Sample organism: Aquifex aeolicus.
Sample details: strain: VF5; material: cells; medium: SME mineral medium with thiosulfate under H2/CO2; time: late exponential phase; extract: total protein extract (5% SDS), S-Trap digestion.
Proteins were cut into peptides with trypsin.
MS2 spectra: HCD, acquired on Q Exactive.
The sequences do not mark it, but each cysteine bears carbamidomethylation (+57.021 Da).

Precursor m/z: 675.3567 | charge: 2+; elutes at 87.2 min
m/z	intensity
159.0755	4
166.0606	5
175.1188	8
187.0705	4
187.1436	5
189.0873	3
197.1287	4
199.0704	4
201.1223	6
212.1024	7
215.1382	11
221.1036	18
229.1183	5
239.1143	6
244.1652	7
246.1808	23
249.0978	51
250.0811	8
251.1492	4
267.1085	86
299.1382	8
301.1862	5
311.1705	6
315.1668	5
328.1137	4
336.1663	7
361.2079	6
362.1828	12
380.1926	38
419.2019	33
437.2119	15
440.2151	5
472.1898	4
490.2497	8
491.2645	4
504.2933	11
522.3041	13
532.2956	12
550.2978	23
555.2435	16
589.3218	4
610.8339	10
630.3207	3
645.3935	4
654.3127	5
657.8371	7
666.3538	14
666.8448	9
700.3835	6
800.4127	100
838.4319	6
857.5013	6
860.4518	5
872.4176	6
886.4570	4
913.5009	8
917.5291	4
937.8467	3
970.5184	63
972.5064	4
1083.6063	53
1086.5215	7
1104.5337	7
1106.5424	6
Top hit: EHLGLPNVEDVK (0.99)
PTMs: none
Formula: C59H96N16O20
Calculated mass: 1348.6987 Da
Intensity explained: 76%
Bonds covered: 9 of 11
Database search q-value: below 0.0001
Taxon: Aquifex aeolicus
Observed mass: 1348.699 Da
Residues the ladder does not order: P6-N7, V11-K12
Ion assignments:
int VE-CO: 201.1223
int PN: 212.1024
int VE: 229.1183
a2: 239.1143
y2: 246.1808
b2-H2O: 249.0978
int HL: 251.1492
b2: 267.1085
int PNV: 311.1705
y3: 361.2079
b3-H2O: 362.1828
b3: 380.1926
b4-H2O: 419.2019
b4: 437.2119
int PNVE: 440.2151
y4: 490.2497
a5: 522.3041
b5: 550.2978
int PNVED: 555.2435
y5: 589.3218
y11^2+: 610.8339
int PNVEDV: 654.3127
precursor-H2O^2+: 666.3538
precursor-NH3^2+: 666.8448
y7: 800.4127
y8: 913.5009
y9: 970.5184
y10: 1083.6063
b10-H2O: 1086.5215
b10: 1104.5337